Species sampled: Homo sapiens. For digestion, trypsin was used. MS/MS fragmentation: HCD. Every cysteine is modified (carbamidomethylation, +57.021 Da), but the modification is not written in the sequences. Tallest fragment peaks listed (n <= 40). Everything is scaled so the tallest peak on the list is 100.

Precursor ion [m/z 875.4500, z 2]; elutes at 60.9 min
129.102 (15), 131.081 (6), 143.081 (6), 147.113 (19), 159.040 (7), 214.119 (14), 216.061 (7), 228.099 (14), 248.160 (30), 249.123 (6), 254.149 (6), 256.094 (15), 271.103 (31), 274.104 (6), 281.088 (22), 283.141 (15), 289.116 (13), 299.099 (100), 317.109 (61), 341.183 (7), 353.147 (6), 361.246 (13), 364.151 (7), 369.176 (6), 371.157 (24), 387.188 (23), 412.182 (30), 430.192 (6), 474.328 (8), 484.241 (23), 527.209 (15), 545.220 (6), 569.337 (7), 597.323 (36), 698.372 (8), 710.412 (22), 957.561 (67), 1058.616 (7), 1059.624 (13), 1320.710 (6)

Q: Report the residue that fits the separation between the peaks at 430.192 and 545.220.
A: It works out to 115.028, which fits aspartate (D) (residue mass 115.027).

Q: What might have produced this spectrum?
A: [+43.0058]-DGTIDFTPGSELLITK, very strong

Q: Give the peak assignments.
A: 299.10 b3-H2O; 957.56 y9; 317.11 b3; 597.32 internal PGSELL; 412.18 b4-H2O; 248.16 y2; 371.16 internal PGSE; 387.19 internal GTID; 484.24 internal PGSEL; 147.11 y1; 527.21 b5-H2O; 256.09 internal GSE-H2O; 129.10 y1-H2O; 361.25 y3; 289.12 a3; 474.33 y4; 159.04 b1; 216.06 b2; 364.15 internal DFT; 1058.62 y10; 274.10 internal GSE; 249.12 internal FT; 430.19 b4; 545.22 b5; 1320.71 y12

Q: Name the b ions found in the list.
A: b1, b2, b3, b4 and b5.

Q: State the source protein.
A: Unconventional myosin-Ic (MYO1C, O00159), residues 1032 to 1047.

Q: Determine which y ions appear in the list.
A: y1, y2, y3, y4, y9, y10 and y12.

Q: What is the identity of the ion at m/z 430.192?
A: The peak at m/z 430.192 is the ion b4, which here means the first 4 residues (DGTI), charge 1+.